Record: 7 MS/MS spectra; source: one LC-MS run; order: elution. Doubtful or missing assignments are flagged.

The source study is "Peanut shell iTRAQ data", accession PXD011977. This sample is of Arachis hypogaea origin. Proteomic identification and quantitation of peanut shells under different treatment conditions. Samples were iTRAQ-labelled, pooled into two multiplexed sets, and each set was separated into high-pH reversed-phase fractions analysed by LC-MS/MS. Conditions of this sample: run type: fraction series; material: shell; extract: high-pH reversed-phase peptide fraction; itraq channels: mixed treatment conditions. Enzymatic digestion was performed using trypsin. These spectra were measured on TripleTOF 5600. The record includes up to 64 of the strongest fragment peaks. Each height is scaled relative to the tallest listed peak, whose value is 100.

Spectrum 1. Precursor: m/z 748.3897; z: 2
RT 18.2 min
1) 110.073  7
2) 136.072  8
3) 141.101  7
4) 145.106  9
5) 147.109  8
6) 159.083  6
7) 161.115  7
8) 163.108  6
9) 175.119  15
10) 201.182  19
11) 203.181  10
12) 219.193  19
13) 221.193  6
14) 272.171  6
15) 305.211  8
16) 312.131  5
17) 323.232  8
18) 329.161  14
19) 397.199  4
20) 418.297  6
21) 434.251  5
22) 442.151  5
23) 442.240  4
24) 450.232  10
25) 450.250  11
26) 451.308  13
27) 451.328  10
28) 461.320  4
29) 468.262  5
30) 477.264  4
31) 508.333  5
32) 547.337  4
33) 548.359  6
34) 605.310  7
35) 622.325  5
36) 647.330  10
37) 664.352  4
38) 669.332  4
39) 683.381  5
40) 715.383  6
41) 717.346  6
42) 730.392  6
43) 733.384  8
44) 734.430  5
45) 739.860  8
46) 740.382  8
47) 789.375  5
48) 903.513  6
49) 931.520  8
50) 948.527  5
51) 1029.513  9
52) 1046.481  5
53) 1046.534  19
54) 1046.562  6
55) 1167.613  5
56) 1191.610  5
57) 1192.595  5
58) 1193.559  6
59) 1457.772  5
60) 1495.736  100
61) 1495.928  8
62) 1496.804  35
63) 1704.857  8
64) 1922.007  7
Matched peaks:
175.119	y1 +R
450.250	y3 +FQ
664.352	y5 +VD
1167.613	y9
329.161	b3 +RGD
442.240	b4 +L
605.310	b5 +Y
931.520	b8 +QVV
1046.534	b9 +D
647.330	y5-NH3
312.131	b3-NH3
1029.513	b9-NH3
903.513	a8
739.860	precursor-NH3++
Plausible peptides:
- RGDLYQVVDFQR - 99%

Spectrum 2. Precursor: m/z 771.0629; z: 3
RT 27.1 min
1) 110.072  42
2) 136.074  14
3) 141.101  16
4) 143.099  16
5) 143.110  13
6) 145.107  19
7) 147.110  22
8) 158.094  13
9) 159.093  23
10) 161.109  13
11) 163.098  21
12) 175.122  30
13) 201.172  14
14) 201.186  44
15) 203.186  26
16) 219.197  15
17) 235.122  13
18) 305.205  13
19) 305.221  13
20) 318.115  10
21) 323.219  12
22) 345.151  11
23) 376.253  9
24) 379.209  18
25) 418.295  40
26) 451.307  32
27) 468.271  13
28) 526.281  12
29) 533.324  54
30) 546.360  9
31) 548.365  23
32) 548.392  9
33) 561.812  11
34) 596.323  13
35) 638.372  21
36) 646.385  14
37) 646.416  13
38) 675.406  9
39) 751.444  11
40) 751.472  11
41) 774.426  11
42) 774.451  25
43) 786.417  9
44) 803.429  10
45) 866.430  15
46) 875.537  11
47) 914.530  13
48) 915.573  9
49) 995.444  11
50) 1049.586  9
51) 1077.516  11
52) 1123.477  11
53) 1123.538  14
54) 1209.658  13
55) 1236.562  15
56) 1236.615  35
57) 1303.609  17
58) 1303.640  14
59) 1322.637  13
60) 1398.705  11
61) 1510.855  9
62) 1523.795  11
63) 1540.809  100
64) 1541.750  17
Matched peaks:
175.122	y1 +R
1077.516	y9
1303.609	y11 +PE
418.295	b1 +(itraq8)-L
533.324	b2 +N(deam)
646.416	b3 +L
158.094	y1-NH3
110.072	immonium H
136.074	immonium Y
Plausible peptides:
- (itraq8)-LN(deam)LQPHPEGGFYTETFR - 60%

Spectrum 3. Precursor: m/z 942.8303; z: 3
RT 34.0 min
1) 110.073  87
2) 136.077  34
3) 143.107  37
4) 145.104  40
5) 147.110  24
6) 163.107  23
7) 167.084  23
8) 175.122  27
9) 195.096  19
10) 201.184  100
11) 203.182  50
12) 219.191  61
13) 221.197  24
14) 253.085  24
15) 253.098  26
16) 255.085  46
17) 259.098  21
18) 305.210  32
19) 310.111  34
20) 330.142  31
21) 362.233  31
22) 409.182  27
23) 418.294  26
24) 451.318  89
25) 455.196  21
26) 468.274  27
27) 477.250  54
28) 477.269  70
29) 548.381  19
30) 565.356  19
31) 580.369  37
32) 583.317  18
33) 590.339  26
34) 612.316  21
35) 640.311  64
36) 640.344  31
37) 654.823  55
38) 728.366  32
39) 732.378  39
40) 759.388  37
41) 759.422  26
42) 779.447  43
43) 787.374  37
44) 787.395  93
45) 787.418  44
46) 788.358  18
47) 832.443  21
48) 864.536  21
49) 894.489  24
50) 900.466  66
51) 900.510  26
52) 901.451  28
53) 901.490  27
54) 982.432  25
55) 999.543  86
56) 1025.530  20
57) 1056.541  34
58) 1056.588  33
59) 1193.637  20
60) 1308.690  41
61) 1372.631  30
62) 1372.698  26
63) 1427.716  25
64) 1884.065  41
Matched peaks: no assignments
Plausible peptides: unassigned

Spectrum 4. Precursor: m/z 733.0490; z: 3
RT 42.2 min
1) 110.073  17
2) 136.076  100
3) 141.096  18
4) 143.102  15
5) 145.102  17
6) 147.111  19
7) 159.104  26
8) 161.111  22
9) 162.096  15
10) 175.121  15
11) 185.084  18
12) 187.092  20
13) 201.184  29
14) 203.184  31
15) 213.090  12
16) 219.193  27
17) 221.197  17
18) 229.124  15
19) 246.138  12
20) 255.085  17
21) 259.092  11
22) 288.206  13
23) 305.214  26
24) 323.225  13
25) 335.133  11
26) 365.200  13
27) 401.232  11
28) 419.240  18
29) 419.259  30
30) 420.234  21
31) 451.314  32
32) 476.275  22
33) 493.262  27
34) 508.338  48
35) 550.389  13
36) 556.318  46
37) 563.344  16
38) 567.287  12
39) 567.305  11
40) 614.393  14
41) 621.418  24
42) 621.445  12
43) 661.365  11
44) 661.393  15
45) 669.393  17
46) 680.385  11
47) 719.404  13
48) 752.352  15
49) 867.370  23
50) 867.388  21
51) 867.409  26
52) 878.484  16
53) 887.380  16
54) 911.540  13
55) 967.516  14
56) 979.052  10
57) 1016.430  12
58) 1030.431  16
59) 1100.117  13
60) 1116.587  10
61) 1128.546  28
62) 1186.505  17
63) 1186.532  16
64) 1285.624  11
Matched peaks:
175.121	y1 +R
887.380	y7
1016.430	y8 +E
1186.532	y10 +GL
1285.624	y11 +V
419.259	b1 +(itraq8)-N
556.318	b2 +H
669.393	b3 +L
911.540	b5 +LE
110.073	immonium H
136.076	immonium Y
305.214	cleaved tag
Plausible peptides:
- (itraq8)-NHLLEVGLEGFYDETR picked at isotope +1 - 99%

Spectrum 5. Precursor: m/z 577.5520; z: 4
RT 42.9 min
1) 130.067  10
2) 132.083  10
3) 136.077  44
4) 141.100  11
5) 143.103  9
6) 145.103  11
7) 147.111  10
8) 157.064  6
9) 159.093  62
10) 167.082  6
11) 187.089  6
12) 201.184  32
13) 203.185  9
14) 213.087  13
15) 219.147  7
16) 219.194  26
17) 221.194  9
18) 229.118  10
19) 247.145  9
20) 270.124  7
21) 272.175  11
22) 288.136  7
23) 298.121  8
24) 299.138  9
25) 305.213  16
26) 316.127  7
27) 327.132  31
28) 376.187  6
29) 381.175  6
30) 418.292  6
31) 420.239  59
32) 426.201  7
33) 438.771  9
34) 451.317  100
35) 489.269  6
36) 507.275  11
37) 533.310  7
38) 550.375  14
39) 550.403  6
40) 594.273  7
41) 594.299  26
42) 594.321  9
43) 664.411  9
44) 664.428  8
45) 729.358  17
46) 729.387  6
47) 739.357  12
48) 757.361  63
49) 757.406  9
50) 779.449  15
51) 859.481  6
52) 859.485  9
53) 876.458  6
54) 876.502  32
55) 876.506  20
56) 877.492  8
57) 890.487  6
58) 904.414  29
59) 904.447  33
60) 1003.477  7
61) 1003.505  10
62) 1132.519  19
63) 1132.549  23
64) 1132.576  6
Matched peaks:
451.317	y1 +K(itraq8)
664.428	y3 +NV
779.449	y4 +N(deam)
876.506	y5 +P
420.239	b1 +(itraq8)-N(deam)
507.275	b2 +S
594.299	b3 +S
757.361	b4 +Y
904.447	b5 +F
1003.505	b6 +V
1132.549	b7 +E
859.481	y5-NH3
489.269	b2-H2O
739.357	b4-H2O
213.087	internal-PN(deam)
219.147	internal-FV-CO
229.118	internal-VE
247.145	internal-FV
288.136	internal-EW-CO
316.127	internal-EW
376.187	internal-FVE
136.077	immonium Y
159.093	immonium W
305.213	cleaved tag
Plausible peptides:
- (itraq8)-N(deam)SSYFVEWIPN(deam)NVK(itraq8) - 85%
- (itraq8)-N(deam)SSYFVEWIPNN(deam)VK(itraq8) - 15%

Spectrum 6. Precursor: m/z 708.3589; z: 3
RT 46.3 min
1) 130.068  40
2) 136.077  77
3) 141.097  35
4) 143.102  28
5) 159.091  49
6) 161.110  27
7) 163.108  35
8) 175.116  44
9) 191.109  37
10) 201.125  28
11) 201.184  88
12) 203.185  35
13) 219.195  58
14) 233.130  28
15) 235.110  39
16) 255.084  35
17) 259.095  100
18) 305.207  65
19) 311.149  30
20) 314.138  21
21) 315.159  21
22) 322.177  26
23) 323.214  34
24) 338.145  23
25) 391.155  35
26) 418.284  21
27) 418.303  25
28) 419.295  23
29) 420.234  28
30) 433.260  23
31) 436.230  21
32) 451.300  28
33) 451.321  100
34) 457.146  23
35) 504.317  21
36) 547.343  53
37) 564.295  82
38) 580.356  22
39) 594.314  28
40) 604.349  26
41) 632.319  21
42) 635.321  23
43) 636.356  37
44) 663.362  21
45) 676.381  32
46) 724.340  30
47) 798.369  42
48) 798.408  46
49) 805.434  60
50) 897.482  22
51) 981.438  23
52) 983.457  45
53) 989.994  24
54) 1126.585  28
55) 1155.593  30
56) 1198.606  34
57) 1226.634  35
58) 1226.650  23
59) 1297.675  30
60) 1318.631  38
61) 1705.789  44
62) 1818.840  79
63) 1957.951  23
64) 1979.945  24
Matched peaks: no assignments
Plausible peptides: unknown

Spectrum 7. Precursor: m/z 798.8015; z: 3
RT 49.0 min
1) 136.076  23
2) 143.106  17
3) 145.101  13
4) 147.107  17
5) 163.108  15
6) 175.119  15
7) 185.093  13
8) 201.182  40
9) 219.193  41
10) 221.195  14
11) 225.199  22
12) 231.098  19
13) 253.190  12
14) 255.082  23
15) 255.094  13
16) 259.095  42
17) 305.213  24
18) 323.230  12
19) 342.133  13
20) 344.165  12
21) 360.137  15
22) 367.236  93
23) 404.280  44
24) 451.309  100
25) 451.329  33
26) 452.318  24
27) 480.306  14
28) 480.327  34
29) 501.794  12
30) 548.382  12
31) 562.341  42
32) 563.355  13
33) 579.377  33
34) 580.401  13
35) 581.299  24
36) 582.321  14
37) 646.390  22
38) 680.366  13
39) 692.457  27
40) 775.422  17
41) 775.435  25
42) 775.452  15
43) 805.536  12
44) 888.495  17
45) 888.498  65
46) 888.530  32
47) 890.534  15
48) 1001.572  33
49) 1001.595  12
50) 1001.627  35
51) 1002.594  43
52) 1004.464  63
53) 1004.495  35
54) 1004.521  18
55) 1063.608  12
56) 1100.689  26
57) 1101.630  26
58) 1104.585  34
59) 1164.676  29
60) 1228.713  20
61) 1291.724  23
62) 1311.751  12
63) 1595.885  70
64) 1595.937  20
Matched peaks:
579.377	y2 +QK(itraq8)
692.457	y3 +L
805.536	y4 +L
1164.676	y7 +TEE
404.280	b1 +(itraq8)-V
646.390	b3 +NQ
775.422	b4 +E
888.498	b5 +L
1001.595	b6 +L
1228.713	b8 +VQ
562.341	y2-NH3
1311.751	b9-H2O
305.213	cleaved tag
1002.594	b6 iso1
Plausible peptides:
- (itraq8)-VNQELLVQTEELLQK(itraq8) picked at isotope +2 - 99%